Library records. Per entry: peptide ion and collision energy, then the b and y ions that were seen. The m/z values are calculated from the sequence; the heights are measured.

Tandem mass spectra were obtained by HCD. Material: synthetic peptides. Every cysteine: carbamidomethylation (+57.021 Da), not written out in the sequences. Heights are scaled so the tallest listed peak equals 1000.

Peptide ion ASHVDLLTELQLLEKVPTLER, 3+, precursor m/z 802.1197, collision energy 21
1005.578=1000 y17^2
395.204=567 b4
1055.112=552 y18^2
296.135=487 b3
615.346=443 y5
834.980=404 y14^2
891.522=400 y15^2
895.507=263 b16^2
784.456=250 y13^2
714.414=238 y6
845.972=216 b15^2
736.399=212 b7
948.064=204 y16^2
623.315=199 b6
421.758=143 y7^2
510.231=131 b5
842.509=130 y7
719.935=124 y12^2
971.552=119 y8
604.320=115 b11^2
660.862=104 b12^2
781.925=93 b14^2
717.404=89 b13^2
175.119=79 y1
1084.636=77 y9
966.489=76 b9
837.446=63 b8
540.290=60 b10^2
599.364=52 y10^2
1207.632=49 b11
1115.620=44 b20^2
1562.842=43 b14
542.822=43 y9^2
1123.641=41 y19^2
663.393=40 y11^2
486.280=30 y8^2
159.076=26 b2

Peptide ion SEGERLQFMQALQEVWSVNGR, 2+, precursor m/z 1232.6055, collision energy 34
1124.568=1000 y19^2
817.432=759 y7
175.119=635 y1
1031.536=629 y17^2
1258.654=421 y11
824.393=397 b14^2
946.474=343 y8
532.284=330 y5
346.183=278 y3
1390.678=250 b12
639.301=230 b11^2
1517.753=225 y13
1664.821=224 y14
1078.499=222 b9

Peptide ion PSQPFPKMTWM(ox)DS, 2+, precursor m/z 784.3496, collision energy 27
1255.549=1000 y10
313.151=630 b3
1011.427=463 y8
557.272=272 b5
731.828=261 b12^2
368.112=186 y3
628.278=122 y10^2
1200.587=114 b10
185.092=88 b2
554.192=85 y4
1014.508=82 b9
674.315=81 b11^2
655.239=78 y5
1158.496=77 y9
913.460=70 b8
410.203=60 b4
221.077=57 y2
692.307=55 y11^2
1470.639=47 y12
786.280=44 y6
782.420=36 b7
654.325=29 b6
1347.622=25 b11
600.797=12 b10^2
735.823=10 y12^2
506.217=9 y8^2

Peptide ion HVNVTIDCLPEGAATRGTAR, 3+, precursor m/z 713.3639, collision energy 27
951.479=1000 y18^2
237.135=369 b2
844.923=271 y16^2
1001.013=187 y19^2
680.344=161 y13^2
894.457=121 y17^2
703.840=105 b13^2
737.857=97 y14^2
794.399=87 y15^2
450.246=65 b4
779.405=44 b7
543.786=38 y11^2
351.178=32 b3
430.738=29 y9^2
1052.519=28 b9
1086.565=21 y11
867.933=18 b16^2
175.119=17 y1

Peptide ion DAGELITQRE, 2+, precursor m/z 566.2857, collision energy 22
533.268=1000 y4
646.352=667 y5
373.135=591 b4
486.219=500 b5
759.436=447 y6
187.071=435 b2
599.304=239 b6
244.093=181 b3
432.220=169 y3
473.254=164 y8^2
945.500=132 y8
304.162=116 y2
492.759=104 b9^2
380.222=44 y6^2
888.479=43 y7
700.351=36 b7
148.060=30 y1
444.743=25 y7^2
508.772=19 y9^2
984.511=14 b9
828.410=11 b8
323.680=4 y5^2